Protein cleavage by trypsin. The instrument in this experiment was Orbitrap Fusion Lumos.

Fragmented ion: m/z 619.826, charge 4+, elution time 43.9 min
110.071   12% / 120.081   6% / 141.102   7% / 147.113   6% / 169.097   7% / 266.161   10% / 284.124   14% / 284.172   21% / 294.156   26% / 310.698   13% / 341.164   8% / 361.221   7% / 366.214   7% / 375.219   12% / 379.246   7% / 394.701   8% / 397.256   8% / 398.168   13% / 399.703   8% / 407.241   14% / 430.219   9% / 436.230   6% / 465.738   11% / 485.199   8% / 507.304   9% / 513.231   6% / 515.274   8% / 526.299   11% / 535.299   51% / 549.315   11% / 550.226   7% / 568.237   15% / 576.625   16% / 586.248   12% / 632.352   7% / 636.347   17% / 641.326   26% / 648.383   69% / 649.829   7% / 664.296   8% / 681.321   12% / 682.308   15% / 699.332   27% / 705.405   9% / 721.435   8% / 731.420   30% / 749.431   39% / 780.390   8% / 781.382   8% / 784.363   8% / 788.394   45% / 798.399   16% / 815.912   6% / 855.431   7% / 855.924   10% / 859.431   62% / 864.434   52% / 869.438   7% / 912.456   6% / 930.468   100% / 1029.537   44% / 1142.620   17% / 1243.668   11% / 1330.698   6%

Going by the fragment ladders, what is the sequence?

Neutral mass 2475.275 Da (precursor m/z 619.826, 4+).

y series, read from the C-terminus, starting from water plus a proton (19.018):
y1 147.113: +128.095 = K
y2 284.172: +137.059 = H
y3 397.256: +113.084 = L/I
y4 526.299: +129.043 = E
y5 641.326: +115.027 = D
y6 788.394: +147.068 = F
y7 859.431: +71.037 = A
y8 930.468: +71.037 = A
y9 1029.537: +99.069 = V
y10 1142.620: +113.083 = L/I
y11 1243.668: +101.048 = T
y12 1330.698: +87.030 = S
Whole peptide (MH+) minus the last y ion: 1145.58 = an unresolved gap

b ladder (N-terminus first), start = proton (1.007):
b(n) 294.156: +293.149 = tentatively H + R, order unknown
b(n) 407.241: +113.085 = L/I
b(n) 535.299: +128.058 = tentatively Q, or A + G, order unknown
b(n) 648.383: +113.084 = L/I
b(n) 749.431: +101.048 = T

b 749.431 plus y 1330.698 differs from the neutral mass plus two protons by 397.16 = an unresolved gap

That gives [293.149]L[128.058]LT[397.16]STLVAAFDELHK; these steps do not settle the rest. L = Leu or Ile.

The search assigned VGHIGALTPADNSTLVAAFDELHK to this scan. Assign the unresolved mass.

293.149 = VGH (calculated 293.149)
128.058 = GA (calculated 128.059)
397.16 = PADN (calculated 397.160)
The peptide's calculated mass is 2475.276 Da.

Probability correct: 0.99
Fragment matches: {"y1": 147.113, "y2": 284.172, "y3": 397.256, "y4": 526.299, "y5": 641.326, "y6": 788.394, "y6²⁺": 394.701, "y7": 859.431, "y7²⁺": 430.219, "y8": 930.468, "y8²⁺": 465.738, "y9": 1029.537, "y9²⁺": 515.274, "y10": 1142.620, "y11": 1243.668, "y12": 1330.698, "y14²⁺": 780.390, "y15²⁺": 815.912, "y16²⁺": 864.434, "y16³⁺": 576.625, "b3": 294.156, "b4": 407.241, "b6": 535.299, "b7": 648.383, "b8": 749.431, "b8²⁺": 375.219, "y3-H2O": 379.246, "y8-H2O": 912.456, "y16-H2O²⁺": 855.431, "y16-NH3²⁺": 855.924, "b8-H2O": 731.420, "b8-H2O²⁺": 366.214, "a3": 266.161, "a6": 507.304, "a8": 721.435, "int(PA-CO)": 141.102, "int(PA)": 169.097, "int(PAD)": 284.124, "int(PADN)": 398.168, "int(PADNS)": 485.199, "int(PADNST)": 586.248, "immonium H": 110.071, "immonium F": 120.081}